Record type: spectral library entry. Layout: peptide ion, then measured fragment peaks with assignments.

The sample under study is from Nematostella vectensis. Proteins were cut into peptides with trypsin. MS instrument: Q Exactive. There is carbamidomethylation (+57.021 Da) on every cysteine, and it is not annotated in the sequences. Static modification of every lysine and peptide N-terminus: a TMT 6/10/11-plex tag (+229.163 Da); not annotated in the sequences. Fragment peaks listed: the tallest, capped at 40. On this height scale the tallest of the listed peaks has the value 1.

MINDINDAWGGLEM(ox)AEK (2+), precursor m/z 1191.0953
1. 100.103 ... 0.042
2. 159.091 ... 0.048 = imm W
3. 176.159 ... 0.164
4. 188.159 ... 0.092
5. 230.169 ... 0.962 = cleaved tag
6. 273.211 ... 0.039
7. 333.214 ... 0.219 = a1
8. 343.160 ... 0.039 = IND internal
9. 361.209 ... 0.560 = b1
10. 376.274 ... 0.502 = y1
11. 446.298 ... 0.093 = a2
12. 474.293 ... 0.271 = b2
13. 505.316 ... 0.183 = y2
14. 576.353 ... 0.183 = y3
15. 588.335 ... 0.137 = b3
16. 631.377 ... 0.044
17. 659.390 ... 0.214 = y4-CH4SO
18. 703.362 ... 0.807 = b4
19. 788.434 ... 0.113 = y5-CH4SO
20. 816.445 ... 0.149 = b5
21. 901.517 ... 0.038 = y6-CH4SO
22. 930.488 ... 0.097 = b6
23. 958.537 ... 0.081 = y7-CH4SO
24. 1015.559 ... 0.229 = y8-CH4SO
25. 1028.492 ... 0.039 = b7-NH3
26. 1045.515 ... 0.371 = b7
27. 1079.557 ... 0.051 = y8
28. 1159.094 ... 0.068 = precursor-CH4SO^2
29. 1201.637 ... 0.086 = y9-CH4SO
30. 1272.675 ... 0.130 = y10-CH4SO
31. 1274.634 ... 0.049 = a9
32. 1302.629 ... 0.056 = b9
33. 1416.675 ... 0.038 = b11
34. 1501.746 ... 0.051 = y12-CH4SO
35. 1659.802 ... 0.042
36. 2160.064 ... 0.038
37. 2161.060 ... 0.101
38. 2232.106 ... 0.223
39. 2300.172 ... 0.114
40. 2318.184 ... 1.000
Assignment confidence: very high

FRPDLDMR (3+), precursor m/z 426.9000
1. 104.053 ... 0.088 = imm M
2. 110.071 ... 0.065
3. 112.087 ... 0.095 = imm R-NH3
4. 115.086 ... 0.065
5. 123.117 ... 0.266
6. 132.060 ... 0.104
7. 145.049 ... 0.073
8. 158.092 ... 0.077 = y1-NH3
9. 174.069 ... 0.064
10. 175.118 ... 0.304 = y1
11. 202.107 ... 0.344
12. 213.086 ... 0.061 = PD internal
13. 230.169 ... 0.089 = cleaved tag
14. 289.131 ... 0.093 = y2-NH3
15. 306.158 ... 1.000 = y2
16. 312.105 ... 0.306
17. 330.116 ... 0.728
18. 346.148 ... 0.233
19. 367.258 ... 0.142
20. 379.229 ... 0.177
21. 382.233 ... 0.082
22. 421.185 ... 0.065 = y3
23. 485.284 ... 0.087
24. 516.311 ... 0.185 = b2-NH3
25. 533.338 ... 0.111 = b2
26. 534.269 ... 0.095 = y4
27. 568.357 ... 0.181
28. 629.325 ... 0.076
29. 673.432 ... 0.104
30. 728.389 ... 0.088 = b4-NH3
31. 745.417 ... 0.442 = b4
32. 746.348 ... 0.084 = y6
33. 753.467 ... 0.071
34. 768.461 ... 0.066
35. 816.398 ... 0.138
36. 901.542 ... 0.103
37. 912.503 ... 0.060
38. 973.527 ... 0.548 = b6
39. 995.576 ... 0.084
40. 1121.545 ... 0.071
Assignment confidence: very high

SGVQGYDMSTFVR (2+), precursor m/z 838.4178
1. 104.053 ... 0.131 = imm M
2. 110.071 ... 0.199
3. 112.087 ... 0.065 = imm R-NH3
4. 120.081 ... 0.353 = imm F
5. 136.075 ... 0.143 = imm Y
6. 140.047 ... 0.319
7. 158.092 ... 0.119 = y1-NH3
8. 175.118 ... 0.730 = y1
9. 176.159 ... 0.206
10. 188.159 ... 0.167
11. 219.148 ... 0.076
12. 230.170 ... 1.000 = cleaved tag
13. 248.180 ... 0.104
14. 257.160 ... 0.104 = y2-NH3
15. 289.206 ... 0.139 = a1
16. 315.258 ... 0.065
17. 317.201 ... 0.233 = b1
18. 336.118 ... 0.065 = GYD internal
19. 343.253 ... 0.109
20. 374.223 ... 0.253 = b2
21. 376.275 ... 0.147
22. 404.228 ... 0.066 = y3-NH3
23. 445.296 ... 0.243 = a3
24. 471.311 ... 0.087
25. 473.291 ... 0.272 = b3
26. 601.349 ... 0.212 = b4
27. 612.309 ... 0.073
28. 658.367 ... 0.129 = b5
29. 740.373 ... 0.498 = y6
30. 816.904 ... 0.091
31. 821.435 ... 0.083 = b6
32. 936.460 ... 0.392 = b7
33. 1075.484 ... 0.078 = y9
34. 1204.546 ... 0.108
35. 1360.640 ... 0.134
36. 1403.650 ... 0.077
37. 1447.665 ... 0.158
38. 1501.680 ... 0.150
39. 1518.700 ... 0.424
40. 1658.813 ... 0.209
Assignment confidence: very high

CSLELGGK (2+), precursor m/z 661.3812
1. 110.071 ... 0.073
2. 136.075 ... 0.071
3. 158.135 ... 0.062
4. 175.118 ... 0.111
5. 176.159 ... 0.192
6. 188.159 ... 0.123
7. 230.169 ... 1.000 = cleaved tag
8. 324.685 ... 0.061
9. 345.196 ... 0.062
10. 362.204 ... 0.194 = a1
11. 376.274 ... 0.260 = y1
12. 390.199 ... 0.305 = b1
13. 433.295 ... 0.149 = y2
14. 449.236 ... 0.077 = a2
15. 477.231 ... 0.218 = b2
16. 482.255 ... 0.247
17. 489.358 ... 0.090
18. 490.317 ... 0.466 = y3
19. 562.320 ... 0.098 = a3
20. 579.307 ... 0.069
21. 590.315 ... 0.167 = b3
22. 603.400 ... 0.382 = y4
23. 691.362 ... 0.099 = a4
24. 702.469 ... 0.101
25. 714.431 ... 0.045 = y5-H2O
26. 719.356 ... 0.544 = b4
27. 732.442 ... 0.193 = y5
28. 747.432 ... 0.112
29. 775.427 ... 0.138
30. 801.536 ... 0.058
31. 832.439 ... 0.235 = b5
32. 845.526 ... 0.119 = y6
33. 889.461 ... 0.105 = b6
34. 932.557 ... 0.247 = y7
35. 946.482 ... 0.059 = b7
36. 964.493 ... 0.071
37. 1092.587 ... 0.192
38. 1146.605 ... 0.110
39. 1163.625 ... 0.565
40. 1303.740 ... 0.118
Assignment confidence: very high

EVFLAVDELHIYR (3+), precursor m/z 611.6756
1. 102.055 ... 0.092 = imm E
2. 110.071 ... 0.532 = imm H
3. 120.081 ... 0.336 = imm F
4. 136.075 ... 0.040 = imm Y
5. 143.117 ... 0.085 = AV-CO internal
6. 171.112 ... 0.057 = AV internal
7. 175.118 ... 0.301 = y1
8. 215.102 ... 0.074 = VD internal
9. 223.154 ... 0.134 = LH-CO internal
10. 230.169 ... 0.068 = cleaved tag
11. 245.076 ... 0.091 = DE internal
12. 251.149 ... 0.187 = LH internal
13. 286.139 ... 0.045 = AVD internal
14. 321.154 ... 0.048 = y2-NH3
15. 331.216 ... 0.050 = a1
16. 338.181 ... 0.211 = y2
17. 364.233 ... 0.040 = LHI internal
18. 380.191 ... 0.050 = ELH internal
19. 430.285 ... 0.081 = a2
20. 451.265 ... 0.296 = y3
21. 458.279 ... 0.505 = b2
22. 495.218 ... 0.096 = DELH internal
23. 571.296 ... 0.056 = y4-NH3
24. 577.352 ... 0.097 = a3
25. 588.323 ... 0.688 = y4
26. 605.347 ... 1.000 = b3
27. 608.302 ... 0.040
28. 690.436 ... 0.070 = a4
29. 701.406 ... 0.250 = y5
30. 717.415 ... 0.221
31. 718.430 ... 0.672 = b4
32. 789.468 ... 0.571 = b5
33. 812.439 ... 0.101 = y6-H2O
34. 830.448 ... 0.210 = y6
35. 888.535 ... 0.049 = b6
36. 945.475 ... 0.390 = y7
37. 1003.562 ... 0.132 = b7
38. 1044.543 ... 0.160 = y8
39. 1115.580 ... 0.104 = y9
40. 1132.603 ... 0.070 = b8
Assignment confidence: very high

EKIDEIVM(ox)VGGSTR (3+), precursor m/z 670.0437
1. 101.071 ... 0.044
2. 110.071 ... 0.157
3. 120.081 ... 0.089
4. 140.047 ... 0.256
5. 168.065 ... 0.044
6. 175.118 ... 0.158 = y1
7. 176.159 ... 0.069
8. 230.169 ... 0.265 = cleaved tag
9. 248.180 ... 0.042
10. 259.139 ... 0.053 = y2-NH3
11. 266.078 ... 0.049
12. 307.104 ... 0.048
13. 344.740 ... 0.042
14. 376.274 ... 0.175
15. 447.311 ... 0.085
16. 477.240 ... 0.082 = y5
17. 491.301 ... 0.077
18. 576.308 ... 0.064 = y6
19. 648.376 ... 0.040
20. 659.345 ... 0.130 = y7-CH4SO
21. 716.468 ... 0.045 = b2
22. 758.414 ... 0.080 = y8-CH4SO
23. 787.448 ... 0.044
24. 801.556 ... 0.056 = a3
25. 871.497 ... 0.041 = y9-CH4SO
26. 893.496 ... 0.096
27. 944.579 ... 0.485 = b4
28. 1000.538 ... 0.115 = y10-CH4SO
29. 1045.623 ... 0.055 = a5
30. 1073.620 ... 0.333 = b5
31. 1158.709 ... 0.099 = a6
32. 1186.705 ... 0.236 = b6
33. 1257.777 ... 0.149 = a7
34. 1285.773 ... 0.151 = b7
35. 1338.738 ... 0.273
36. 1368.810 ... 0.117 = b8-CH4SO
37. 1485.804 ... 0.043
38. 1786.980 ... 0.400
39. 1850.971 ... 0.051
40. 1944.110 ... 1.000
Assignment confidence: very high